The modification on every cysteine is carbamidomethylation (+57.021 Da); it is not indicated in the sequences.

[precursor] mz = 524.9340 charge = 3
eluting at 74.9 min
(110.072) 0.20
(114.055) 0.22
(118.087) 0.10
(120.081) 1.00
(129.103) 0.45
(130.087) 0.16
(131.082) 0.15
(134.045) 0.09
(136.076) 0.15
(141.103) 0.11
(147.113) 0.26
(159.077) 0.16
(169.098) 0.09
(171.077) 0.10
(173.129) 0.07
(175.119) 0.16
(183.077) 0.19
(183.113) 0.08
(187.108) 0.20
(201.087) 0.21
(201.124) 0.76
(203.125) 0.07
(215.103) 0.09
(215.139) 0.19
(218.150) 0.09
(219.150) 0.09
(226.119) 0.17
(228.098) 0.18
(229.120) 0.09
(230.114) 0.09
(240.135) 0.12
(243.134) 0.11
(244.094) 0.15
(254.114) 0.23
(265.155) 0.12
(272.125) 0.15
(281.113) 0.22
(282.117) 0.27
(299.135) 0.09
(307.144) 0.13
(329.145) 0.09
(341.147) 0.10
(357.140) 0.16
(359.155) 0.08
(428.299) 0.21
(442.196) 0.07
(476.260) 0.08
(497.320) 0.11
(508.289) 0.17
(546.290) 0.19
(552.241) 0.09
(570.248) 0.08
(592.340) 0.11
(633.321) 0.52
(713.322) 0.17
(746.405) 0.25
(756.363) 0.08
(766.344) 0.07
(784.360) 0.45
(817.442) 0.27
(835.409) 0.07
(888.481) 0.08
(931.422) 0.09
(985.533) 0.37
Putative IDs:
  (ac)-ASASTQPAALSAEQAK - 99%
Modified residues: acetylation on the N-terminus
Calculated mass: 1571.7791 Da
Bonds covered: 12 of 15
Organism: Homo sapiens
Peak identities: [(147.113, "y1"), (218.150, "y2"), (546.290, "y5"), (633.321, "y6"), (746.405, "y7"), (817.442, "y8"), (888.481, "y9"), (985.533, "y10"), (114.055, "b1"), (201.087, "b2"), (272.125, "b3"), (359.155, "b4"), (129.103, "y1-18"), (130.087, "y1-17"), (201.124, "y2-17"), (183.077, "b2-18"), (254.114, "b3-18"), (341.147, "b4-18"), (442.196, "b5-18"), (570.248, "b6-18"), (240.135, "int(PAA)"), (329.145, "int(AEQ)")]

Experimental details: organism=Homo sapiens. Sample conditions: strain: HEK293T; material: cells; method: Q Exactive, data-dependent MS/MS. Proteins were digested with trypsin. The method of fragmentation was HCD.